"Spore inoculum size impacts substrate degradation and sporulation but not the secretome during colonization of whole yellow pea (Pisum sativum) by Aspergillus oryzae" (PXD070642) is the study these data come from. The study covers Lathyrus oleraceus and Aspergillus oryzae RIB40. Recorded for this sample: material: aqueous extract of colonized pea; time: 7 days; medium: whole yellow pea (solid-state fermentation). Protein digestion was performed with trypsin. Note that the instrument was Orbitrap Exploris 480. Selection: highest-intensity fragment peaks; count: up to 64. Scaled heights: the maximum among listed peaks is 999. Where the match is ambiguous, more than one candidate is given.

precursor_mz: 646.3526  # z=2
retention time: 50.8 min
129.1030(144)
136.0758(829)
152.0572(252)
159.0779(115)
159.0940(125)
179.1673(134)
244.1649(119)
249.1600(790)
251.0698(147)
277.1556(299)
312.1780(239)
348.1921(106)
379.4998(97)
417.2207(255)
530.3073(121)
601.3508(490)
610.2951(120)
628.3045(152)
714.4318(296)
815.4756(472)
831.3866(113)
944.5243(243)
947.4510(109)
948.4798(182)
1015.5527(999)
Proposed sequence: YIAETLALGQGR
Certainty: 99%
Molecular formula: C57H94N16O18; Theoretical neutral mass: 1290.6932 Da; Mass error: -2.0 ppm; Bonds covered: 7 of 11; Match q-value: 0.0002; Protein: DNA, SC005 (AO090005000387, Q2USK8); Location: 157-168; Protein's organism: Aspergillus oryzae
What each peak is:
  136.0758 imm. Y
  249.1600 a2
  277.1556 b2
  348.1921 b3
  417.2207 y4
  530.3073 y5
  601.3508 y6
  714.4318 y7
  815.4756 y8
  944.5243 y9
  1015.5527 y10